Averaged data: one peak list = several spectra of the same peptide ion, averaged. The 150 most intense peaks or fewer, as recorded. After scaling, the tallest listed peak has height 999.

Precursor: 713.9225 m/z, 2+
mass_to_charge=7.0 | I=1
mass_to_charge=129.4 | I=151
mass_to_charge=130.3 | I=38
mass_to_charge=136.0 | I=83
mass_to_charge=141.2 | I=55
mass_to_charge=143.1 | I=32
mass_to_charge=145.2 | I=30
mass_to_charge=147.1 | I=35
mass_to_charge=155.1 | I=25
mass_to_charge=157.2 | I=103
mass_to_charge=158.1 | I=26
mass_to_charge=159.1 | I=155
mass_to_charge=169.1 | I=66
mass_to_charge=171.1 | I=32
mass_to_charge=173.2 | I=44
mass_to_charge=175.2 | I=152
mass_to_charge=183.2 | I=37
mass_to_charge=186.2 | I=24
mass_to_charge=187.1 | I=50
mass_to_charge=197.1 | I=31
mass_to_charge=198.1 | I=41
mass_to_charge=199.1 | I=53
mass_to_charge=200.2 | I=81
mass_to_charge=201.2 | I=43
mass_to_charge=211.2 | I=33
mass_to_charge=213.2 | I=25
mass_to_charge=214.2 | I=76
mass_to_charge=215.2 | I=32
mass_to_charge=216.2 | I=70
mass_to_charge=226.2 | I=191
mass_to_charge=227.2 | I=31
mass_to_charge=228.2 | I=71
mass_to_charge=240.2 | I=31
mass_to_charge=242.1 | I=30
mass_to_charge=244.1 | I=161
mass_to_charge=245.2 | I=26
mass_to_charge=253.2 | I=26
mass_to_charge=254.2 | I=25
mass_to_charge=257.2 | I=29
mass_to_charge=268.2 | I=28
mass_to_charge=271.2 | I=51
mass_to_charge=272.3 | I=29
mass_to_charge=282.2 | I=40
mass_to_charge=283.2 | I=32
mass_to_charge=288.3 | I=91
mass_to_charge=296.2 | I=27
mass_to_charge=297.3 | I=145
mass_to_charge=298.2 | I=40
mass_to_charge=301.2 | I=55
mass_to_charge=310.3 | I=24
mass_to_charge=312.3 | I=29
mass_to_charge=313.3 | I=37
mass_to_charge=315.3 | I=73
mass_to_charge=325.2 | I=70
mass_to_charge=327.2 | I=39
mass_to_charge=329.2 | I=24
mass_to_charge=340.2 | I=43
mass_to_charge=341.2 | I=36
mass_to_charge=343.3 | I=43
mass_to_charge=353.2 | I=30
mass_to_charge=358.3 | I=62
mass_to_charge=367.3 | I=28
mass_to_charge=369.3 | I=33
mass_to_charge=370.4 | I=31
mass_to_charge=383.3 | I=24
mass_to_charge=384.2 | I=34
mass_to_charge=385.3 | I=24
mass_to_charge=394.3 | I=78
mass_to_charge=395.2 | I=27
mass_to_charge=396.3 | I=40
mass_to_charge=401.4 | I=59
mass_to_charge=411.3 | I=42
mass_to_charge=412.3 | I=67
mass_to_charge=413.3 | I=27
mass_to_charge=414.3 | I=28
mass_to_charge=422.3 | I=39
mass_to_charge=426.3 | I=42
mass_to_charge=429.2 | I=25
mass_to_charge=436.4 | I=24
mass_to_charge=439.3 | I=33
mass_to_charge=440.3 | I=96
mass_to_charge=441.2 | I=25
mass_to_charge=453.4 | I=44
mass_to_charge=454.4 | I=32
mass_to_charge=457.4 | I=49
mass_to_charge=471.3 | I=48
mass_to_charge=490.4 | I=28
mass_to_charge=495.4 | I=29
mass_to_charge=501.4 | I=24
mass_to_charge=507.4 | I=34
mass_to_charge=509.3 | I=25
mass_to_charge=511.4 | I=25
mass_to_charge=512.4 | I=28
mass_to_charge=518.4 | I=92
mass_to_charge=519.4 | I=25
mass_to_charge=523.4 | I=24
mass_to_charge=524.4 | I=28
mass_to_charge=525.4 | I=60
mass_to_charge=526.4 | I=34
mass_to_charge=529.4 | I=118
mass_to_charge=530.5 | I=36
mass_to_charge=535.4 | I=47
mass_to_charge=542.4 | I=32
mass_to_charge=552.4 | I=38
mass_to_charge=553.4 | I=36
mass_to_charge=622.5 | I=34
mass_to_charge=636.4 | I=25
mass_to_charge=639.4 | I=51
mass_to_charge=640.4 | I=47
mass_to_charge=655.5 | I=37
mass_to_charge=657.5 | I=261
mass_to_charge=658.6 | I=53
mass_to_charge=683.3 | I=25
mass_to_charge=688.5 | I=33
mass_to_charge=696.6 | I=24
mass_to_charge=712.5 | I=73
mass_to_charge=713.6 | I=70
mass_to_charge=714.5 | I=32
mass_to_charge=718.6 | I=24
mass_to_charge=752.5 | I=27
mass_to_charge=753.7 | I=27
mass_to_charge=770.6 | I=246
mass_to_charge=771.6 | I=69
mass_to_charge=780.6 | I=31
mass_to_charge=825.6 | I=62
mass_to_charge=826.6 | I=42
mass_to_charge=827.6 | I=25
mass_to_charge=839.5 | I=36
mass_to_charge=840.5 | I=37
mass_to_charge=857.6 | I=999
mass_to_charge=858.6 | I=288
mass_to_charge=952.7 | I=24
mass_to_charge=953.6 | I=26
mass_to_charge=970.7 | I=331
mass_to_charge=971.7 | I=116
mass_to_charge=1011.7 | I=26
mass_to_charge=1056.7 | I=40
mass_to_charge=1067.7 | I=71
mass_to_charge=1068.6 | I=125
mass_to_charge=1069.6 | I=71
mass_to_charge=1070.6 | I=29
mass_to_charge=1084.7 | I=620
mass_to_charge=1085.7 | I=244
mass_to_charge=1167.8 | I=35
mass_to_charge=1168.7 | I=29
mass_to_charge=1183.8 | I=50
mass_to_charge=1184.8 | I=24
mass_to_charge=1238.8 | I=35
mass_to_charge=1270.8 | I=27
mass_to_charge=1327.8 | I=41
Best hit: VGSVNLSIQQILR [99%]
PTMs: none | Formula: C62H111N19O19 | Theoretical neutral mass: 1425.8304 Da | Cleavages seen: 12 of 12 | Residues whose order the peaks leave open: none
Fragment matches: 857.6 -> y7, 1084.7 -> y9, 970.7 -> y8, 858.6 -> y7 iso1, 657.5 -> y5, 770.6 -> y6, 1085.7 -> y9 iso1, 226.2 -> b3-H2O, 244.1 -> b3, 175.2 -> y1, 529.4 -> y4, 971.7 -> y8 iso1, 157.2 -> b2, 440.3 -> b5-NH3, 288.3 -> y2, 315.3 -> a4, 1067.7 -> y9-NH3, 325.2 -> b4-H2O, 771.6 -> y6 iso1, 401.4 -> y3, 658.6 -> y5 iso1, 1183.8 -> y10, 457.4 -> b5, 343.3 -> b4, 1327.8 -> y12, 552.4 -> b6-H2O, 840.5 -> y7-NH3, 530.5 -> y4 iso1, 439.3 -> b5-H2O, 512.4 -> y4-NH3, 1270.8 -> y11, 953.6 -> y8-NH3, 441.2 -> b5-NH3 iso1, 511.4 -> y4-H2O, 952.7 -> y8-H2O, 1184.8 -> y10 iso1

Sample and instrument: The material is from Zea mays. Method used for fragmentation: HCD. Fragments were measured at unit resolution, so match them within 0.5 m/z.